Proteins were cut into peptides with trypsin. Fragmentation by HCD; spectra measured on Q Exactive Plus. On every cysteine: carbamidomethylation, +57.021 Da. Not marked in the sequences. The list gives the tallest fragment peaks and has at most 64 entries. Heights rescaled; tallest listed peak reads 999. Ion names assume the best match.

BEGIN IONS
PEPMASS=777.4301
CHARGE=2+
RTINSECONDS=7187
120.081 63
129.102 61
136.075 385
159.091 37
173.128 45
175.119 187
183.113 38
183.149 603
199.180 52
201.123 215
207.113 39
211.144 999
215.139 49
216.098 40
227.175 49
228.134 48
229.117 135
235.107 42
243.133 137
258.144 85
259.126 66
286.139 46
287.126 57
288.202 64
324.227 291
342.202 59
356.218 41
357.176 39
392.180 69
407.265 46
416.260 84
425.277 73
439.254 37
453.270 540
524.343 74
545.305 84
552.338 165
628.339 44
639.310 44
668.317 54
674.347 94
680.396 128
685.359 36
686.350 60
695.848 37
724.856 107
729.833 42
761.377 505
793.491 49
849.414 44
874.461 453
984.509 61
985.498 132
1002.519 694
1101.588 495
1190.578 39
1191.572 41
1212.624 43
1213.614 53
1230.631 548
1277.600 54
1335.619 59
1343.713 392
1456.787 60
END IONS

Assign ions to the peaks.
175.119 is y1 +R | 288.202 is y2 +I | 416.260 is y3 +Q | 545.305 is y4 +E | 674.347 is y5 +E | 761.377 is y6 +S | 874.461 is y7 +L | 1002.519 is y8 +Q | 1101.588 is y9 +V | 1230.631 is y10 +E | 1343.713 is y11 +I | 1456.787 is y12 +L | 211.144 is b2 +PL | 324.227 is b3 +I | 453.270 is b4 +E | 552.338 is b5 +V | 680.396 is b6 +Q | 984.509 is y8-H2O | 985.498 is y8-NH3 | 1212.624 is y10-H2O | 1213.614 is y10-NH3 | 183.149 is a2 | 425.277 is a4 | 524.343 is a5 | 173.128 is internal LS-CO | 183.113 is internal LS-H2O | 199.180 is internal LI-CO | 201.123 is internal LS | 215.139 is internal IE-CO | 227.175 is internal LI | 228.134 is internal VQ | 229.117 is internal EV | 243.133 is internal IE | 342.202 is internal IEV | 356.218 is internal LIE | 357.176 is internal EVQ

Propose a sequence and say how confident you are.
PLIEVQLSEEQIR
P(correct): 0.99

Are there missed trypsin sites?
The peptide contains none.

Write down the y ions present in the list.
y1, y2, y3, y4, y5, y6, y7, y8, y9, y10, y11 and y12.

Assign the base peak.
What appears at m/z 211.144 is b2, namely the first 2 residues (PL), charge 1+.